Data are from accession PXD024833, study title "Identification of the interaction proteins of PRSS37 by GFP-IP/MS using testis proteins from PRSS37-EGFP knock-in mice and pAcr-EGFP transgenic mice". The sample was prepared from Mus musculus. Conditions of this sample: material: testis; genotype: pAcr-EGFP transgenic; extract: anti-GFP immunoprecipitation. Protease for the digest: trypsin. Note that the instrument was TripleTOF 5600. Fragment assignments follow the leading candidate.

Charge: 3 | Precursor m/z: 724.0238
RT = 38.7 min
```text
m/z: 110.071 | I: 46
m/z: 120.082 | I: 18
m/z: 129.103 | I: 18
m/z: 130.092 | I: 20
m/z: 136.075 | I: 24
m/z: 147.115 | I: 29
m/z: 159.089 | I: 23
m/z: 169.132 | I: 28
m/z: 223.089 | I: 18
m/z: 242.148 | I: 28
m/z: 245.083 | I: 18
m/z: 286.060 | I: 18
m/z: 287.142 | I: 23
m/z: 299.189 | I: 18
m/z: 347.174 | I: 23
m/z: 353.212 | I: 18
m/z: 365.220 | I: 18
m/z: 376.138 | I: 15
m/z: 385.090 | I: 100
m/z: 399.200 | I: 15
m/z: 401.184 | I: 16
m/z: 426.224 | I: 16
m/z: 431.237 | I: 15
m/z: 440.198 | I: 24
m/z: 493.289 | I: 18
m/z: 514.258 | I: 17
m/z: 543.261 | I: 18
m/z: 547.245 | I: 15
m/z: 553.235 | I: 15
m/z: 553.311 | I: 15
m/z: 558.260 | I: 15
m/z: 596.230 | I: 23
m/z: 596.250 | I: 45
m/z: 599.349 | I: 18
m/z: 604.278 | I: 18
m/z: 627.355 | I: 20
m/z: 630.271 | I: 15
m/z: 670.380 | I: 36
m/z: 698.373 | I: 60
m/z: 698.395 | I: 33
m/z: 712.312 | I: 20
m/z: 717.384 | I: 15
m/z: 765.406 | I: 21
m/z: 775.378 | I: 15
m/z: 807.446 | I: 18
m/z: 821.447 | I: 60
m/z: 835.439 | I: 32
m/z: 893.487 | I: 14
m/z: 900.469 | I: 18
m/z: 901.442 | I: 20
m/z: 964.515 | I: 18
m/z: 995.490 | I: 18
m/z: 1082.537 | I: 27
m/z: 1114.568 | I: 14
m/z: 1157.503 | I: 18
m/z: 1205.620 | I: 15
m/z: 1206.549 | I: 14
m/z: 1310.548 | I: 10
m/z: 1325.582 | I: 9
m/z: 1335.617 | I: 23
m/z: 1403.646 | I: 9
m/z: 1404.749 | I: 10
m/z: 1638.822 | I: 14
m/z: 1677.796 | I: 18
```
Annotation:
ion	m/z
y1+ +K	147.115
y3+ +FA	365.220
y4+ +Q	493.289
y11+	1335.617
b3+ +ERD	401.184
b4+ +I	514.258
b5+ +L	627.355
b6+ +A	698.373
b7+ +H	835.439
b14+	1677.796
y1-H2O+	129.103
y14-H2O+	1638.822
b12-NH3+	1403.646
internal-QFA	347.174
H immonium	110.071
F immonium	120.082
Proposed sequence: ERDILAHENDNLQEQFAK (90%)
Mods: none
Elemental formula: C92H144N28O33
Matched intensity: 27%
Backbone bonds with an ion: 8 of 17
Taxon: Mus musculus